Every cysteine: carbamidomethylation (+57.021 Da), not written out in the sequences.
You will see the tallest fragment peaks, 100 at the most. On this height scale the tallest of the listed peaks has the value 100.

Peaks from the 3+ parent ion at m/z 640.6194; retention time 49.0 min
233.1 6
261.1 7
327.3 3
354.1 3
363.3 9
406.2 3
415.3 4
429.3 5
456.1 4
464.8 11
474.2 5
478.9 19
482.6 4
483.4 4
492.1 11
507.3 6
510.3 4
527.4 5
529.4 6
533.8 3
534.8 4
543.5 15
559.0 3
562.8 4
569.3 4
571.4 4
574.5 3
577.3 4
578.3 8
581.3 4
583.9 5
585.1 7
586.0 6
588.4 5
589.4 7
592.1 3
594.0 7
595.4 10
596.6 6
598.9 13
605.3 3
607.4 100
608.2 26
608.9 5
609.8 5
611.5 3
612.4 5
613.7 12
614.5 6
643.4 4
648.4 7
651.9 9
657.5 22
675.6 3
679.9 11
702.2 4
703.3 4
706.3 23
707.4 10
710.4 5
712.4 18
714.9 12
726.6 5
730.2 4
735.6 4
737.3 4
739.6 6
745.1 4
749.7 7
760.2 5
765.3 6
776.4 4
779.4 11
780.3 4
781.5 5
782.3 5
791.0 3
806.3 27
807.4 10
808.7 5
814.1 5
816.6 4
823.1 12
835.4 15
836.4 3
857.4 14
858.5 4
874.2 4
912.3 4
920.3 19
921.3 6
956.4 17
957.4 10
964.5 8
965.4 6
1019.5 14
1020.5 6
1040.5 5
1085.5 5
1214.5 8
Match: DTHPVCFVEEVDESTR
ID confidence: very strong, 99%
Other candidates: none
Modified residues: only the fixed ones | Monoisotopic mass: 1918.8367 Da | Precursor error: -0.2 ppm | Bond coverage: 10 of 15 | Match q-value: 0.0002 | Protein match: COP-coated vesicle membrane protein (TCDM_06571, V5BBT5) | Precursor neutral mass: 1918.836 Da | Stretches of unproven order: D1-H3, P4-C6, T15-R16
Labelled peaks:
363.3: y(3)
492.1: y(4)
706.3: y(6)
835.4: y(7)
964.5: y(8)
354.1: b(3)
710.4: b(6)
857.4: b(7)
956.4: b(8)
478.9: b(8) 2+
1085.5: b(9)
543.5: b(9) 2+
1214.5: b(10)
657.5: b(11) 2+
714.9: b(12) 2+
779.4: b(13) 2+
823.1: b(14) 2+
598.9: b(10)-H2O 2+
607.4: y(5) or b(10) 2+
707.4: y(6) isotope
836.4: y(7) isotope
858.5: b(7) isotope
957.4: b(8) isotope
965.4: y(8) isotope

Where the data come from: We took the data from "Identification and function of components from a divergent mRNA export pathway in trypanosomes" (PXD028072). The analysed material came from Trypanosoma cruzi Dm28c. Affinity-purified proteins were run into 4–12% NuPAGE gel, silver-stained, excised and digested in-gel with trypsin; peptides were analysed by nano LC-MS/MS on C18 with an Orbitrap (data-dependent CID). Protease used: trypsin. Instrument for these spectra: LTQ Orbitrap XL ETD. Fragment tolerance: 0.5 m/z.